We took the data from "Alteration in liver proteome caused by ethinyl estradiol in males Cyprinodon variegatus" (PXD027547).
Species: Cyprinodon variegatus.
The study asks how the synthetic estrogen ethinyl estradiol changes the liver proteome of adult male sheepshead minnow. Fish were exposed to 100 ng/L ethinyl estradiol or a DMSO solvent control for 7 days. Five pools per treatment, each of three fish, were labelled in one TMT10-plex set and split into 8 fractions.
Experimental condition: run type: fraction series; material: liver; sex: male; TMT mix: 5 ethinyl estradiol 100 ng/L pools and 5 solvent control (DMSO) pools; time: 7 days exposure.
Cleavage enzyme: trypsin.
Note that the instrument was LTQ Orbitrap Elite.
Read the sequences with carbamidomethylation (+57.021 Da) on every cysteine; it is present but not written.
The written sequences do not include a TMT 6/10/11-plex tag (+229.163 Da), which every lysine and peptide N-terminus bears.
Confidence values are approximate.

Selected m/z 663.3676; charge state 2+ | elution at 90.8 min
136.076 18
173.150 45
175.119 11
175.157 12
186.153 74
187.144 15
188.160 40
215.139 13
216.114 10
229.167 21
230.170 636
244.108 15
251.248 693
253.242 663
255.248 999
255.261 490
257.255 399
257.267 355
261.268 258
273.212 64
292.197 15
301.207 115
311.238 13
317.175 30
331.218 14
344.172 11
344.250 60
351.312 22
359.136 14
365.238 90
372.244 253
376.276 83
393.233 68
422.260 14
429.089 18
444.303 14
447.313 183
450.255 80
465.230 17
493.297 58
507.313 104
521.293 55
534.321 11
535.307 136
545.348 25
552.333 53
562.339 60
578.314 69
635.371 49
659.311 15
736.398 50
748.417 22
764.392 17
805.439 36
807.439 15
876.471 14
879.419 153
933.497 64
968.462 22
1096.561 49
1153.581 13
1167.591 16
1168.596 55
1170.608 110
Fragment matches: cleaved tag at 230.170, y2 at 447.313, b6 at 879.419, a1 at 365.238, y1 at 376.276, b2 at 450.255, b4 at 578.314, b1 at 393.233, y7 at 933.497, y3 at 562.339, a3 at 493.297, b3 at 521.293, a5 at 736.398, y5 at 805.439, y4 at 748.417, Imm-Y at 136.076, b5 at 764.392, y6 at 876.471, a2 at 422.260
Match: YGAGWDAK
Estimated confidence: 99%
Mods: only the fixed ones
Elemental formula: C56[13C]8H94N12[15N]2O16
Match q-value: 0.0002
Order not fixed by the main ion series: none